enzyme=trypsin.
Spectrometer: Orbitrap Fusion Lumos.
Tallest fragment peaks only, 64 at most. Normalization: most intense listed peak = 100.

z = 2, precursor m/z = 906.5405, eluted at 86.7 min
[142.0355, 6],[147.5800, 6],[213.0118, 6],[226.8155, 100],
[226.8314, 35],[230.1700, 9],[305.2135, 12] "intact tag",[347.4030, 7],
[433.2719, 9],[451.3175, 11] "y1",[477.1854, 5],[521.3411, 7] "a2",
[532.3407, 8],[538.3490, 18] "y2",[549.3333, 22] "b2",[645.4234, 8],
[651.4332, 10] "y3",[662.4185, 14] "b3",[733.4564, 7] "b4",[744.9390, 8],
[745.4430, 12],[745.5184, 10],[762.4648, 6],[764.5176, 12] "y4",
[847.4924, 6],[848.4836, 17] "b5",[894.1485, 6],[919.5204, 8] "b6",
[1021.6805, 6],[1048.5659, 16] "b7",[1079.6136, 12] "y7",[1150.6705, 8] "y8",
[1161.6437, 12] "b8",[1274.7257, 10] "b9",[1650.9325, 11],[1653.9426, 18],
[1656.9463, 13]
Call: [+304.2071]-PFLADAELLSK[+304.2071]
Reliability: 0.99
Runners-up: nothing close
Modified residues: a TMTpro tag on the N-terminus and a TMTpro tag on K11 | Elemental formula: C72[13C]14H140N14[15N]4O23 | Monoisotopic mass: 1811.0690 Da | Mass error: -1.4 ppm | Explained intensity: 40% | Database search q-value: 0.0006 | Precursor neutral mass: 1811.066 Da